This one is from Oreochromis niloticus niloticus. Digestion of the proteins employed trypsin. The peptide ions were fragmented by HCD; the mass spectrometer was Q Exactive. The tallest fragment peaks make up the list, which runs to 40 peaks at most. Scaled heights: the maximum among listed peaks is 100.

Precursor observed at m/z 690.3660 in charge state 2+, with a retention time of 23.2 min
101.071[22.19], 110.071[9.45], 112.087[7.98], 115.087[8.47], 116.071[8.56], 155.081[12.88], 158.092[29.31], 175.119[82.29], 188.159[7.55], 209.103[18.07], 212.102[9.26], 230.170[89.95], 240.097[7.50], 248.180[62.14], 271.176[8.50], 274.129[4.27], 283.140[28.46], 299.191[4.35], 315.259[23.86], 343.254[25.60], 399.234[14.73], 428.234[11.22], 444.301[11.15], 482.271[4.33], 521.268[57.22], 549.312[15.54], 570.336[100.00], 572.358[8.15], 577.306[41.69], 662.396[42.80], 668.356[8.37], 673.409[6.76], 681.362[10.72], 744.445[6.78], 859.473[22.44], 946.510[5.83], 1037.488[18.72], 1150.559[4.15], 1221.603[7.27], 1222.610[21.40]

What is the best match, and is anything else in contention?
[+229.1629]-LTQTADSSTAR 99%

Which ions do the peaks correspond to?
Imm-Q = 101.07, Imm-R-NH3 = 112.09, y1-NH3 = 158.09, y1 = 175.12, whole tag = 230.17, a1 = 315.26, b1 = 343.25, b2 = 444.30, y5 = 521.27, b3 = 572.36, b4 = 673.41, precursor-H2O++ = 681.36, b5 = 744.45, b6 = 859.47, b7 = 946.51, y10 = 1037.49

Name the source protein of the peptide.
von Willebrand factor A domain-containing protein 1 (vwa1, I3JS78), residues 280 to 290.

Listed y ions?
y1, y5 and y10.